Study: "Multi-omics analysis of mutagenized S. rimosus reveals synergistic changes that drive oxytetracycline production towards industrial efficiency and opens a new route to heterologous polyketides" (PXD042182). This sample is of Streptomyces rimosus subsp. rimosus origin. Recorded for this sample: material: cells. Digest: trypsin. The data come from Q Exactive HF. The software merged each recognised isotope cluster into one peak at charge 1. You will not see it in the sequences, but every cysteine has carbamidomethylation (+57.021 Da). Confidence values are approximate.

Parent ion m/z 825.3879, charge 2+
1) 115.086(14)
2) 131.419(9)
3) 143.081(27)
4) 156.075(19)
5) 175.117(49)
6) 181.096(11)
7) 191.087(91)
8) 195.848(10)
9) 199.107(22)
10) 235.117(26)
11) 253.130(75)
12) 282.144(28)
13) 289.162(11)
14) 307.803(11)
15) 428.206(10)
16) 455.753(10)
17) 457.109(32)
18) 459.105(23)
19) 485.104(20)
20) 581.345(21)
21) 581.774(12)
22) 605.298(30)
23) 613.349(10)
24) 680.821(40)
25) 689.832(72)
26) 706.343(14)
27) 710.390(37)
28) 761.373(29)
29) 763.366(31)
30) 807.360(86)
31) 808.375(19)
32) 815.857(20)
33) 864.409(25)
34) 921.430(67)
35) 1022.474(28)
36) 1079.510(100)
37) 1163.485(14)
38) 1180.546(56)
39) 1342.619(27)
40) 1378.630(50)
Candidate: AAEPTTGTGTGTGSATGGR 99%
Formula: C64H108N22O29
Calculated monoisotopic mass: 1648.7653 Da
Mass error: -2.4 ppm
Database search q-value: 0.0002
From protein: Cobalt-precorrin-5B C(1)-methyltransferase (cbiD, A0ABY3Z306)
Location: 19-37
Taxon: Streptomyces rimosus
Labelled peaks:
1) 115.086(14) = a2
2) 131.419(9) = ?
3) 143.081(27) = b2
4) 156.075(19) = ?
5) 175.117(49) = y1
6) 181.096(11) = internal PT-H2O
7) 191.087(91) = ?
8) 195.848(10) = ?
9) 199.107(22) = internal PT
10) 235.117(26) = ?
11) 253.130(75) = ?
12) 282.144(28) = ?
13) 289.162(11) = y3
14) 307.803(11) = ?
15) 428.206(10) = ?
16) 455.753(10) = ?
17) 457.109(32) = ?
18) 459.105(23) = ?
19) 485.104(20) = ?
20) 581.345(21) = ?
21) 581.774(12) = y14-H2O^2
22) 605.298(30) = y7
23) 613.349(10) = ?
24) 680.821(40) = y16-H2O^2
25) 689.832(72) = y16^2
26) 706.343(14) = y8
27) 710.390(37) = ?
28) 761.373(29) = ?
29) 763.366(31) = y9
30) 807.360(86) = ?
31) 808.375(19) = ?
32) 815.857(20) = ?
33) 864.409(25) = y10
34) 921.430(67) = y11
35) 1022.474(28) = y12
36) 1079.510(100) = y13
37) 1163.485(14) = ?
38) 1180.546(56) = y14
39) 1342.619(27) = ?
40) 1378.630(50) = y16